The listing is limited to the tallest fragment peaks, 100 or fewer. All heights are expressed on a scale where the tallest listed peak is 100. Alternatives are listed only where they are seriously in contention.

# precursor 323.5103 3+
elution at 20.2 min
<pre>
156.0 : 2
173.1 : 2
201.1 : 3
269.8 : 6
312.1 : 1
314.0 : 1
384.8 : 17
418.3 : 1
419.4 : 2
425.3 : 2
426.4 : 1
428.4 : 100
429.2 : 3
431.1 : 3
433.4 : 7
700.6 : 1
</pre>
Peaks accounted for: 156.0 y1, 312.1 y2, 425.3 y3, 269.8 y4++, 384.8 y6++, 428.4 y7++, 201.1 b2, 431.1 b4
Ranking:
1. ISDDIIRH - near certain
PTMs: none
Elemental formula: C41H69N13O14
Mass error: +0.4 ppm
Intensity explained: 87%
Backbone bonds with an ion: 6 of 7
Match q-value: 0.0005
Neutral mass: 967.509 Da

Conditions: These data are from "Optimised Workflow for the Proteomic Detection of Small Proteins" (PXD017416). Sample: Bacillus subtilis subsp. subtilis str. 168. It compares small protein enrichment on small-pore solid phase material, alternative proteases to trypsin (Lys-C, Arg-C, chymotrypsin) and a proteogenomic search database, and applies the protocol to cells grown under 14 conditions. The sample: strain: 168 trp+; material: cells (intracellular proteins); extract: Lys-C digest; method: LTQ Orbitrap Elite, CID. Digestion was done with trypsin. Fragmentation used: CID. Fragment tolerance: 0.5 m/z.